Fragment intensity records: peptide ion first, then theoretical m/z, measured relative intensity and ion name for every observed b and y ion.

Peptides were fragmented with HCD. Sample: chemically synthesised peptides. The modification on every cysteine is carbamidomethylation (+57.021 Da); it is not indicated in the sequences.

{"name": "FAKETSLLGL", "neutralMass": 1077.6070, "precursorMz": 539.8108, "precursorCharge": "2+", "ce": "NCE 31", "mass_to_charge": [132.10,189.12,219.11,302.21,347.21,389.21,476.25,577.30,664.33,777.41,860.51,890.50,947.52], "abundance": [42,100,6,14,5,4,8,12,20,73,11,22,11], "label": ["y1","y2","b2","y3","b3","b7^2+","b4","b5","b6","b7","y8","b8","b9"]}

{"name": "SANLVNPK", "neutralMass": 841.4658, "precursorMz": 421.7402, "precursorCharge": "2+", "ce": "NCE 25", "mass_to_charge": [147.11,159.08,244.17,273.12,342.71,358.21,378.22,386.20,457.28,485.27,570.36,599.31,684.40,755.44], "abundance": [7,47,26,18,9,31,3,7,52,3,33,2,100,5], "label": ["y1","b2","y2","b3","y6^2+","y3","y7^2+","b4","y4","b5","y5","b6","y6","y7"]}

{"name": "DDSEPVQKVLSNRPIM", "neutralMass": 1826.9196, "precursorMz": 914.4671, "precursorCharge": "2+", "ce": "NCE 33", "mass_to_charge": [231.06,318.09,360.20,447.14,516.30,544.19,593.34,630.34,643.26,691.40,717.37,734.87,799.44,830.46,839.94,856.95,929.52,998.48,1057.62,1185.68,1284.75,1381.80], "abundance": [21,25,11,12,7,9,18,16,9,100,55,9,20,95,5,11,100,16,68,54,12,57], "label": ["b2","b3","y3","b4","y4","b5","y10^2+","y5","b6","y12^2+","y6","b13^2+","y14^2+","y7","b15^2+","y15^2+","y8","b9","y9","y10","y11","y12"]}

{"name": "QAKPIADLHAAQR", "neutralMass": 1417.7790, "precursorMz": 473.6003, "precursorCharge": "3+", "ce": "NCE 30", "mass_to_charge": [110.07,175.12,200.10,291.66,303.18,328.20,348.20,374.21,405.71,441.23,445.25,497.78,546.30,582.31,610.35,645.87,695.39,724.40,810.42,837.48,881.46,994.54,1091.60], "abundance": [27,16,7,58,4,2,70,25,6,19,100,11,85,37,21,2,11,8,9,4,22,5,3], "label": ["imm H","y1","b2","y5^2+","y2","b3","y6^2+","y3","y7^2+","y8^2+","y4","y9^2+","y10^2+","y5","y11^2+","y12^2+","y6","b7","y7","b8","y8","y9","y10"]}

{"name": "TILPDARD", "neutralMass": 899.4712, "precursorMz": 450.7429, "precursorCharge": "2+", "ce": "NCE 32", "mass_to_charge": [215.14,287.14,290.15,328.22,343.68,361.18,476.21,573.26,686.35,799.43], "abundance": [60,29,1,2,3,85,15,100,64,1], "label": ["b2","y5^2+","y2","b3","y6^2+","y3","y4","y5","y6","y7"]}

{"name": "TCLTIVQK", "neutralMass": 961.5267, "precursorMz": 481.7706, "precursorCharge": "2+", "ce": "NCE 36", "mass_to_charge": [147.11,262.09,275.17,374.24,375.17,431.25,476.22,487.32,588.37,701.46,861.49], "abundance": [40,100,65,92,26,3,8,29,71,56,9], "label": ["y1","b2","y2","y3","b3","y7^2+","b4","y4","y5","y6","y7"]}

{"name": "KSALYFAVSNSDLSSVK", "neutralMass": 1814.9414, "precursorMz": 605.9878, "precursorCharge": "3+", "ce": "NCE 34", "mass_to_charge": [147.11,246.18,287.17,333.21,355.70,368.20,391.22,400.26,420.25,425.22,533.33,563.32,627.32,648.36,710.39,735.39,765.40,781.42,849.43,880.49,936.46,967.52,1035.53,1106.57], "abundance": [17,9,4,17,3,2,5,10,32,2,36,53,1,28,61,49,2,100,38,21,79,5,14,5], "label": ["y1","y2","b3","y3","b6^2+","y7^2+","b7^2+","b4","y4","y8^2+","y5","b5","y12^2+","y6","b6","y7","y14^2+","b7","y8","b8","y9","b9","y10","y11"]}

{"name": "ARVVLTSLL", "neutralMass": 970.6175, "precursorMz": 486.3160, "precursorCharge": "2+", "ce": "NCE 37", "mass_to_charge": [132.10,213.64,228.15,245.19,327.21,332.22,426.28,539.37,640.41,727.45,840.53], "abundance": [54,1,8,20,8,2,43,30,18,100,17], "label": ["y1","b4^2+","b2","y2","b3","y3","b4","b5","b6","b7","b8"]}

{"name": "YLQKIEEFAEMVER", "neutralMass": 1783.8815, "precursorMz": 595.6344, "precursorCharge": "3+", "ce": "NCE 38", "mass_to_charge": [175.12,267.64,277.15,304.16,403.23,405.21,533.31,534.27,663.31,690.85,734.35,775.43,881.42,904.48,1010.46,1051.55,1139.50,1252.59,1380.68], "abundance": [62,2,19,25,52,17,5,98,100,3,87,11,32,17,17,3,30,22,3], "label": ["y1","y4^2+","b2","y2","y3","b3","b4","y4","y5","y11^2+","y6","b6","y7","b7","y8","b8","y9","y10","y11"]}